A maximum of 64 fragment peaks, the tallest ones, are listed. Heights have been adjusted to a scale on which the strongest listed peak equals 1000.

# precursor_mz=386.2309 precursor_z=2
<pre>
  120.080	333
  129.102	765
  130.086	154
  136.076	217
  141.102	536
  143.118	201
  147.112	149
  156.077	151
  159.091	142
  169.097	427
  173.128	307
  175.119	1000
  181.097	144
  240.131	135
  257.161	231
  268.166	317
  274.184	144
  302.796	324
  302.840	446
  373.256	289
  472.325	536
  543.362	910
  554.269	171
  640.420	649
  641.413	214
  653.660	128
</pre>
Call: MPAVVVR - secure, 99%
Chemical formula: C34H62N10O8S; Precursor mass error: -0.0 ppm; Share of listed intensity explained: 56%; Cleavages seen: 6 of 6; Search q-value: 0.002; Neutral mass: 770.447 Da; Residues whose order the peaks leave open: none
Ion assignments: 175.12 y1, 543.36 y5, 640.42 y6, 141.10 PA-CO internal, 472.33 y4, 169.10 PA internal, 268.17 PAV internal, 373.26 y3, 257.16 y2-NH3, 274.18 y2

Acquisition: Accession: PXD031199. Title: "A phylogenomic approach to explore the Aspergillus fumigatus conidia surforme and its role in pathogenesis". Experimental condition: material: conidial surface peptides (trypsin shaving); medium: potato dextrose agar. Proteolytic enzyme: trypsin. Instrument = Q Exactive HF.